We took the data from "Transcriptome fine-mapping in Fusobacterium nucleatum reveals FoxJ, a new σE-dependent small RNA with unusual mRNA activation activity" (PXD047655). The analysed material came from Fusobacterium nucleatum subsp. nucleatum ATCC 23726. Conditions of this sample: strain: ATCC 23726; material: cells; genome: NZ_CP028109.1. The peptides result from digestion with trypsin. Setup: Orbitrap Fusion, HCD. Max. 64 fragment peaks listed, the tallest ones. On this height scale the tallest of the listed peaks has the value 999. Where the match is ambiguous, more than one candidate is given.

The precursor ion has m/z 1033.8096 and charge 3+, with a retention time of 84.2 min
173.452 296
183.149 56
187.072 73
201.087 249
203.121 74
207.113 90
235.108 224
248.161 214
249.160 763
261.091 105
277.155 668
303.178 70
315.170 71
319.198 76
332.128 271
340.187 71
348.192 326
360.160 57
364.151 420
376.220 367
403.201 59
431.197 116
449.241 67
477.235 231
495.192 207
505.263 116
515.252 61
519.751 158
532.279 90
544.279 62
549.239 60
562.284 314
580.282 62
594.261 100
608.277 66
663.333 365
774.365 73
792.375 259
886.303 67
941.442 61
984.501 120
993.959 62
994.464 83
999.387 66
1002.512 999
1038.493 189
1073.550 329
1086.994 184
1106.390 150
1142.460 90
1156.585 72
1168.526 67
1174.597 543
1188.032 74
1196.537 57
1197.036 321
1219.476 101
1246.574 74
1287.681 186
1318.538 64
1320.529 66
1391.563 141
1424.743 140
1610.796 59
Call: IYAEMVGYGETC(cam)DAN(deam)HITAPIETGEGATK
Certainty: 95%
Also possible: none
Calculated monoisotopic mass: 3098.3849 Da; Bonds covered: 21 of 28; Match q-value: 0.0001; Protein match: 3-oxoacyl-[acyl-carrier-protein] synthase 2 (fabF, D5RC74); Neutral mass: 3098.407 Da; Order taken from the database: I1-Y2, G9-E10, T11-D13, A14-N15, P20-I21, T28-K29
Peak annotations: 1002.512 y10, 249.160 a2, 277.155 b2, 1174.597 y12, 364.151 internal-YAE, 376.220 y4, 663.333 y7, 1073.550 y11, 348.192 b3, 1197.036 y23++, 562.284 y6, 332.128 internal-AEM, 792.375 y8, 201.087 internal-AE, 477.235 b4, 235.108 internal-YA, 248.161 y2, 495.192 internal-YAEM, 1287.681 y13, 1086.994 y21++, 1424.743 y14, 984.501 y10-H2O, 505.263 y5, 431.197 internal-AEMV, 261.091 internal-EM, 207.113 internal-YA-CO, 994.464 y19++ isotope, 319.198 y3, 1188.032 y23-H2O++, 1246.574 y24++, 187.072 internal-GE, 774.365 y8-H2O, 1156.585 y12-H2O, 340.187 internal-PIE, 1168.526 y22++, 449.241 a4, 608.277 b5, 993.959 y19++, 544.279 y6-H2O, 580.282 a5, 1610.796 y16, 1196.537 b11-H2O, 360.160 internal-EMV